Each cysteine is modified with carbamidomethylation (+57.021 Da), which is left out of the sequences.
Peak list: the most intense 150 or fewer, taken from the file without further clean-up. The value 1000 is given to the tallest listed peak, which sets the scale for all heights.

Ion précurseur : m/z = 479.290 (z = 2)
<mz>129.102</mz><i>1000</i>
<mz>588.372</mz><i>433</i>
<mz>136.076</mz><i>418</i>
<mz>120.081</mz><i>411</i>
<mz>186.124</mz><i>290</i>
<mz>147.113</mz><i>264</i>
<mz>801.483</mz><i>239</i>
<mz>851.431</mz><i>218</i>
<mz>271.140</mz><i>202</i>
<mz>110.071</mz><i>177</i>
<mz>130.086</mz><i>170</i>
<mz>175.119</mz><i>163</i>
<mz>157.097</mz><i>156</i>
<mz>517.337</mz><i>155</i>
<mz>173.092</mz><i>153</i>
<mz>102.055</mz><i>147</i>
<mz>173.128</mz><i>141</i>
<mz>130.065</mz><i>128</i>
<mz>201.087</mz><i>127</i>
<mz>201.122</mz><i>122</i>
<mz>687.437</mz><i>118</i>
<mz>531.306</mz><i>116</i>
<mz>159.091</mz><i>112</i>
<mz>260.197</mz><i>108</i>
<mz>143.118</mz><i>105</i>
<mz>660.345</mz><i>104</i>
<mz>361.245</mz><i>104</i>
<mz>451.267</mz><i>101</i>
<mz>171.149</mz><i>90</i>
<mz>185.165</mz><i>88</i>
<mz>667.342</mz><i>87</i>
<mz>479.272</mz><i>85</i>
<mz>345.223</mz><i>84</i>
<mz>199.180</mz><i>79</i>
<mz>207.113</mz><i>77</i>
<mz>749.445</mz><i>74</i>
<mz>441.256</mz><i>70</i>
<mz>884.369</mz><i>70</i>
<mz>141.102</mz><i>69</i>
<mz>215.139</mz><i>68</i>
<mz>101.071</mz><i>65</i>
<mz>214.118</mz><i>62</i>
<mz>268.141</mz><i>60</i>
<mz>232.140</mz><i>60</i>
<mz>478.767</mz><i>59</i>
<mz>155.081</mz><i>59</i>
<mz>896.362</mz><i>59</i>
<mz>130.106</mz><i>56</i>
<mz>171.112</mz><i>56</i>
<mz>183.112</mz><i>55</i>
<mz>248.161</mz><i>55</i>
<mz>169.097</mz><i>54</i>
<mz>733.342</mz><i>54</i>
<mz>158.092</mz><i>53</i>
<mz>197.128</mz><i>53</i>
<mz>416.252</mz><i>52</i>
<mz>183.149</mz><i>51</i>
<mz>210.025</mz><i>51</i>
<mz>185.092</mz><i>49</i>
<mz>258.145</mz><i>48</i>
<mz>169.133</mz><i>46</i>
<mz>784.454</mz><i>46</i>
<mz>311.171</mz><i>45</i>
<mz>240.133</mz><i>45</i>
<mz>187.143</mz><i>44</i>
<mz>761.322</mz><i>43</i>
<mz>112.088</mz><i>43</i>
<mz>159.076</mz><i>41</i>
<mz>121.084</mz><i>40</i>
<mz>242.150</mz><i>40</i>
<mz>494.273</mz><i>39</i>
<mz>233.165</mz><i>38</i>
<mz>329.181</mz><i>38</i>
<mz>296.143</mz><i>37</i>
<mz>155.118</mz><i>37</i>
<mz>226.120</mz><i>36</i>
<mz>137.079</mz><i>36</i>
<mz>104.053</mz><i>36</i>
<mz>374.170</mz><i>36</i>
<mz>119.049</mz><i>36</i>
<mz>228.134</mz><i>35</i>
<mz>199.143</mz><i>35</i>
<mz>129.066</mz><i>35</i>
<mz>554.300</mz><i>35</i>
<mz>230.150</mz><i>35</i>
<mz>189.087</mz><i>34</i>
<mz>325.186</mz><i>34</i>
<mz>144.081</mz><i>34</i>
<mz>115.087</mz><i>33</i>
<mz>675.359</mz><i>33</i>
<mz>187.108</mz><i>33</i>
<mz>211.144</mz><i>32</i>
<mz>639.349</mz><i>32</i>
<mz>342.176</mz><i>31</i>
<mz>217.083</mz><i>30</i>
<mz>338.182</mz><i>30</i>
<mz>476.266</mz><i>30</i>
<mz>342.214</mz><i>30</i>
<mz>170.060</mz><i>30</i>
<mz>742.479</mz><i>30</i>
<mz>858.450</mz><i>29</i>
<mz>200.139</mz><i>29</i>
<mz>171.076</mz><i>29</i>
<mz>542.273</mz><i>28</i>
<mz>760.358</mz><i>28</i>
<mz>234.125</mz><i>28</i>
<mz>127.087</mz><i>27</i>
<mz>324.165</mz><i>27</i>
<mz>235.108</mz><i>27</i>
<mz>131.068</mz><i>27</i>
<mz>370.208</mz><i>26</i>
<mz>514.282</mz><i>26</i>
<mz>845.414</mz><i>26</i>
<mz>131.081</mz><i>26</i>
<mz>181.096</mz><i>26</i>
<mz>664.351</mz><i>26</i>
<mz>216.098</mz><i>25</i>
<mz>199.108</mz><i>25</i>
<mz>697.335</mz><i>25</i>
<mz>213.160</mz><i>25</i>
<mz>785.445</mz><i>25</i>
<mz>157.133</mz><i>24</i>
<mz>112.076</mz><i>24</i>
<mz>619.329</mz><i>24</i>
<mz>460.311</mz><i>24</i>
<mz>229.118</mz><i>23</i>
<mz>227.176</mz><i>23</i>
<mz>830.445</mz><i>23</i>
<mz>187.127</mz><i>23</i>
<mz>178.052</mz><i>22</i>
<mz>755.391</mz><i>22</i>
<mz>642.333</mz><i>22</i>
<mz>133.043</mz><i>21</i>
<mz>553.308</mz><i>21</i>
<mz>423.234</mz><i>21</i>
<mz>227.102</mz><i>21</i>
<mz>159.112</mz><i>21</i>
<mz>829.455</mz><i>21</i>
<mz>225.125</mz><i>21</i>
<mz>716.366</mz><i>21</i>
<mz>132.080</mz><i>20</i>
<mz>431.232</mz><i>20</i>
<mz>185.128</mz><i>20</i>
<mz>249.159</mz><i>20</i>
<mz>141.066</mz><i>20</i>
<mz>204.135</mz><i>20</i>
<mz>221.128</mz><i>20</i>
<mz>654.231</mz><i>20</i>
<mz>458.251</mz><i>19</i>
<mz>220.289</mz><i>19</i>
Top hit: GVNVAGVTLK [99%]
Calculated mass: 956.5655 Da | Share of listed intensity explained: 31% | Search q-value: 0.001 | From protein: L-lactate dehydrogenase C chain (Ldhc, P00342) | Protein's organism: Mus musculus | Residues whose order the peaks leave open: G1-V2
Assigned peaks:
* 147.113 = y1
* 260.197 = y2
* 361.245 = y3
* 460.311 = y4
* 517.337 = y5
* 588.372 = y6
* 687.437 = y7
* 801.483 = y8
* 157.097 = b2
* 271.140 = b3
* 370.208 = b4
* 130.086 = y1-NH3
* 784.454 = y8-NH3
* 423.234 = b5-H2O
* 129.102 = a2
* 342.214 = a4
* 228.134 = int VAG
* 240.133 = int GVT-H2O
* 258.145 = int GVT
* 329.181 = int AGVT
* 342.176 = int NVAG
* 130.106 = a2 13C

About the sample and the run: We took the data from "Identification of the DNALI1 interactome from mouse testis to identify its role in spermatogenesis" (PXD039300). The sample was taken from Mus musculus. The sample: material: testis; genotype: wild type; treatment: anti-DNALI1 immunoprecipitation; extract: anti-DNALI1 immunoprecipitate; method: Orbitrap Fusion HCD DDA. Cleaved with trypsin. These are deconvoluted peaks, so an ion of higher charge, the precursor included, can appear at its 1+ m/z.